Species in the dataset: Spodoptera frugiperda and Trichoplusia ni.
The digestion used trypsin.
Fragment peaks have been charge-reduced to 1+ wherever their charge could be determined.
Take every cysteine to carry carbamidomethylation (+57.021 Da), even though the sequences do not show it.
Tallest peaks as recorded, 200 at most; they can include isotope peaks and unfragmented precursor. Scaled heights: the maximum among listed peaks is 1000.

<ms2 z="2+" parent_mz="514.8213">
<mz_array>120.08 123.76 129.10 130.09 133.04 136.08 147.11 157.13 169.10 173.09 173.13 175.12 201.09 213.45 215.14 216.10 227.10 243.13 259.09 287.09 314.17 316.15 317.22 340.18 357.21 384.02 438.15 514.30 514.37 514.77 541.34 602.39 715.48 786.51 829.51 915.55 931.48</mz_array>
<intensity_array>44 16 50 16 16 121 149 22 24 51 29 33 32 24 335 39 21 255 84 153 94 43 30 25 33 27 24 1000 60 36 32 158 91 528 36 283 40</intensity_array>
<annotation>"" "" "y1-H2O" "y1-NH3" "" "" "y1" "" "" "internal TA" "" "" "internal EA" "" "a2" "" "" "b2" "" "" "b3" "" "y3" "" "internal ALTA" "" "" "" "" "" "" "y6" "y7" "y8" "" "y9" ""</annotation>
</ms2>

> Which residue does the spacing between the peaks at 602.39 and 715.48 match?
The two peaks differ by 113.09; this matches leucine or isoleucine (L/I), residue mass 113.08.

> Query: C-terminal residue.
Lysine, written K.

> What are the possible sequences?
1) IEALTALAVK	almost certain, 99%

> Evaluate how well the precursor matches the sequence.
From the calculated m/z, 514.8211, an error of +0.3 ppm follows.

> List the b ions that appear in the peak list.
b2 and b3.